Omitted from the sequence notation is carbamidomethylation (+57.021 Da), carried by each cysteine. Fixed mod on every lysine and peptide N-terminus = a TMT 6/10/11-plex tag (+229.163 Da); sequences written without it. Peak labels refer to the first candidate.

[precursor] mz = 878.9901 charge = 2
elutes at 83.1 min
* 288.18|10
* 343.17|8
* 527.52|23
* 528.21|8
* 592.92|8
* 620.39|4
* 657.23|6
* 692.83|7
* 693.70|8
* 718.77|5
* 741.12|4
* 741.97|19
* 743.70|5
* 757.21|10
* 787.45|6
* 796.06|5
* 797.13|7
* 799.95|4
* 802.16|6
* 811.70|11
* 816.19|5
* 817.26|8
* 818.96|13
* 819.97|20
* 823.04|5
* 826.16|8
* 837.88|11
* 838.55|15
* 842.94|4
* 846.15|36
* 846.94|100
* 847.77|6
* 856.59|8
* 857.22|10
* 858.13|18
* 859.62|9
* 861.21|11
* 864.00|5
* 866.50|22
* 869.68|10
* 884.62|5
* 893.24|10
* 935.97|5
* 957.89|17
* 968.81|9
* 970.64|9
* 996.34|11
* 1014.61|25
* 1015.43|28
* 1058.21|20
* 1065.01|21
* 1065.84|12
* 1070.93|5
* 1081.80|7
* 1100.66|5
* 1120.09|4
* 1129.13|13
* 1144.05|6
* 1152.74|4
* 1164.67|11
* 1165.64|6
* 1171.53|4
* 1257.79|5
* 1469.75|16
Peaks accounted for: 1469.75 = b13 | 288.18 = y2 | 970.64 = b8 | 787.45 = y7 | 1257.79 = b11 | 1152.74 = b10-H2O
Proposed sequence: AGAQQALTSLSPDLR (0.90)
Share of listed intensity explained: 7%
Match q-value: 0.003
Species: Homo sapiens

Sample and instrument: Organism of origin: Homo sapiens. Experimental condition: fraction: 5. Proteolysis: trypsin. Setup: Orbitrap Fusion Lumos, CID. Fragment masses are of low resolution, good to about 0.5 m/z.